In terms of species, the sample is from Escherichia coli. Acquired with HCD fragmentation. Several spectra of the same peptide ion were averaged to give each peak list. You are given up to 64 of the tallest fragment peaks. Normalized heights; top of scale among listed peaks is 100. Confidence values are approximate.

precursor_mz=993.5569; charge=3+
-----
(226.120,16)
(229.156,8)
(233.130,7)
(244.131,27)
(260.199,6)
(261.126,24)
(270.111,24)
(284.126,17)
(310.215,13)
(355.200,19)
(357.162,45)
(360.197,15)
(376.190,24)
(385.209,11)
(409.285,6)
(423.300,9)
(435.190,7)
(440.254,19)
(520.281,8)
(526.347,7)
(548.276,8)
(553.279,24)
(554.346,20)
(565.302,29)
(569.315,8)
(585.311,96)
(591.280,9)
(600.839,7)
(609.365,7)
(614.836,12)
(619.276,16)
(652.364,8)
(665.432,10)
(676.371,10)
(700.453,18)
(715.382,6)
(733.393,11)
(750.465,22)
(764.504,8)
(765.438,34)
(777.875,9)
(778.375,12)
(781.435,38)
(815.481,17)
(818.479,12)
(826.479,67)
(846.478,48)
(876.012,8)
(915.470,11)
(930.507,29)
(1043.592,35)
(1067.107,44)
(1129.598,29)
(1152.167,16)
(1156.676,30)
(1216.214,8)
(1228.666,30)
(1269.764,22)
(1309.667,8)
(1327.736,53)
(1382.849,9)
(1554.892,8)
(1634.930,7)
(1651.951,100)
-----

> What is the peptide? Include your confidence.
VGIDYKGLPADVVPGDILLLDDGRVQLK (almost certain)

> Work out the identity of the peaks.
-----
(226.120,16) [none]
(229.156,8) [none]
(233.130,7) [none]
(244.131,27) [none]
(260.199,6) [y2+]
(261.126,24) [none]
(270.111,24) [int(PGD)]
(284.126,17) [int(PAD)]
(310.215,13) [none]
(355.200,19) [none]
(357.162,45) [none]
(360.197,15) [none]
(376.190,24) [none]
(385.209,11) [b4+]
(409.285,6) [none]
(423.300,9) [none]
(435.190,7) [none]
(440.254,19) [none]
(520.281,8) [a5+]
(526.347,7) [none]
(548.276,8) [b5+]
(553.279,24) [none]
(554.346,20) [none]
(565.302,29) [b11++]
(569.315,8) [none]
(585.311,96) [none]
(591.280,9) [none]
(600.839,7) [none]
(609.365,7) [int(PGDILL)]
(614.836,12) [b12++]
(619.276,16) [none]
(652.364,8) [none]
(665.432,10) [none]
(676.371,10) [b6+]
(700.453,18) [y6+]
(715.382,6) [b7-H2O+]
(733.393,11) [b7+]
(750.465,22) [none]
(764.504,8) [none]
(765.438,34) [none]
(777.875,9) [none]
(778.375,12) [none]
(781.435,38) [none]
(815.481,17) [y7+]
(818.479,12) [a8+]
(826.479,67) [y15++]
(846.478,48) [b8+]
(876.012,8) [y16++]
(915.470,11) [none]
(930.507,29) [y8+]
(1043.592,35) [y9+]
(1067.107,44) [y20++]
(1129.598,29) [b11+]
(1152.167,16) [y22++]
(1156.676,30) [y10+]
(1216.214,8) [y23++]
(1228.666,30) [b12+]
(1269.764,22) [y11+]
(1309.667,8) [none]
(1327.736,53) [b13+]
(1382.849,9) [y12+]
(1554.892,8) [y14+]
(1634.930,7) [y15-NH3+]
(1651.951,100) [y15+]
-----

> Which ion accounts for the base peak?
The ion y15+ gives the peak at m/z 1651.951; it corresponds to the last 15 residues (PGDILLLDDGRVQLK), charge 1+.

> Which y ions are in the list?
y2, y6, y7, y8, y9, y10, y11, y12, y14, y15, y16, y20, y22 and y23.

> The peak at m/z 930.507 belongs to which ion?
The peak at m/z 930.507 belongs to y8+, i.e. the last 8 residues (DDGRVQLK), charge 1+.